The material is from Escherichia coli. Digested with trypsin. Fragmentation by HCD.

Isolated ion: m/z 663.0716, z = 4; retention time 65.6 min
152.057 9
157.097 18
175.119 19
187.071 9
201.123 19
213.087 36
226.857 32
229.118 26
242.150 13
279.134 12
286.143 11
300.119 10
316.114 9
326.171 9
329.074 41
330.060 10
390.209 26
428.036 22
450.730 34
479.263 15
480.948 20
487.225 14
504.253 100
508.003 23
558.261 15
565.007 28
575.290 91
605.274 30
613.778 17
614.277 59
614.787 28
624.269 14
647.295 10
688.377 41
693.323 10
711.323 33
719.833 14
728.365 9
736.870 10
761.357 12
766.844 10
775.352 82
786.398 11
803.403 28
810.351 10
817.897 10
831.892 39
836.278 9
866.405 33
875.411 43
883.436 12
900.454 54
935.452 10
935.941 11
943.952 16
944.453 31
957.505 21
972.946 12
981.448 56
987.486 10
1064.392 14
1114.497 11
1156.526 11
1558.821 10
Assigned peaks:
175.119  y1 +R
390.209  y3 +SQ
504.253  y4 +N
575.290  y5 +A
688.377  y6 +L
803.403  y7 +D
900.454  y8 +P
450.730  y8^2
987.486  y9 +S
624.269  b6
810.351  b7 +W
1156.526  b10 +FQA
647.295  b11^2 +H
711.323  b12^2 +Q
775.352  b13^2 +Q
831.892  b14^2 +I
875.411  b15^2 +S
981.448  b17^2 +PD
487.225  y4-NH3
558.261  y5-NH3
883.436  y8-NH3
766.844  b13-NH3^2
866.405  b15-H2O^2
972.946  b17-NH3^2
201.123  int(IS)
213.087  int(PD)
229.118  int(DL)
242.150  int(QI)
300.119  int(SPD)
326.171  int(PDL)
Potential peptides:
- GTQAHEWFQAHQQISPDLANSQR	99%
PTMs: none; Chemical formula: C114H169N37O37; Theoretical neutral mass: 2648.2480 Da; Mass error: +3.5 ppm; Bonds covered: 14 of 22; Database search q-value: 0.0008; Organism: Escherichia coli; Stretches of unproven order: G1-E6, F8-A10, S21-Q22